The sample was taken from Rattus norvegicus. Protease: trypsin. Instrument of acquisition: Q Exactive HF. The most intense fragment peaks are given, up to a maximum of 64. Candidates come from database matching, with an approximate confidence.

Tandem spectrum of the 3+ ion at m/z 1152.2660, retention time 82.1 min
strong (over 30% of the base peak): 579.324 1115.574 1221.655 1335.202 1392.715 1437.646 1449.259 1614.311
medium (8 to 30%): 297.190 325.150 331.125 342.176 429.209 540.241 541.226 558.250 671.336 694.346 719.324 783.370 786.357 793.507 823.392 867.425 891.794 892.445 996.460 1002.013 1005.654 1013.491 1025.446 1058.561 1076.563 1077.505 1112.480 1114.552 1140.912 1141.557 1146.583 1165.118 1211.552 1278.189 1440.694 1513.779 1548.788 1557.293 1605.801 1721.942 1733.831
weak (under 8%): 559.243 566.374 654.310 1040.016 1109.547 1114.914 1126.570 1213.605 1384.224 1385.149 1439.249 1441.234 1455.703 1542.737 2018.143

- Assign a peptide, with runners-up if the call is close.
  1. NLNSEIDNILVNLRLPAKPEVSSDEDIQYR: confident

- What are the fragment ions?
  297.190 [internal-PAK], 325.150 [b3-NH3], 331.125 [internal-NSE], 342.176 [b3], 429.209 [b4], 540.241 [b5-H2O], 541.226 [b5-NH3], 558.250 [b5], 579.324 [y4], 654.310 [b6-NH3], 671.336 [b6], 694.346 [y5], 719.324 [y12++], 783.370 [y13++], 786.357 [b7], 823.392 [y6], 867.425 [y15++], 996.460 [b9-NH3], 1002.013 [y17++], 1013.491 [b9], 1025.446 [y8], 1058.561 [y18++], 1109.547 [b10-NH3], 1112.480 [y9], 1115.574 [y19++], 1126.570 [b10], 1146.583 [precursor-NH3+++], 1165.118 [y20++], 1211.552 [y10], 1221.655 [y21++], 1278.189 [y22++], 1335.202 [y23++], 1384.224 [y24-NH3++], 1392.715 [y24++], 1437.646 [y12], 1449.259 [y25++], 1513.779 [y26++], 1548.788 [y27-NH3++], 1557.293 [y27++], 1605.801 [y28-NH3++], 1614.311 [y28++], 1721.942 [b15], 1733.831 [y15], 2018.143 [b18]

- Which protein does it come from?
  Trifunctional enzyme subunit alpha, mitochondrial (Hadha, Q64428), residues 647 to 676.

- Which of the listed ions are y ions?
  y4, y5, y6, y8, y9, y10, y12, y13, y15, y17, y18, y19, y20, y21, y22, y23, y24, y25, y26, y27 and y28.

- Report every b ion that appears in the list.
  b3, b4, b5, b6, b7, b9, b10, b15 and b18.

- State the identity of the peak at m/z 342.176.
  m/z 342.176 is b3: the first 3 residues (NLN), charge 1+.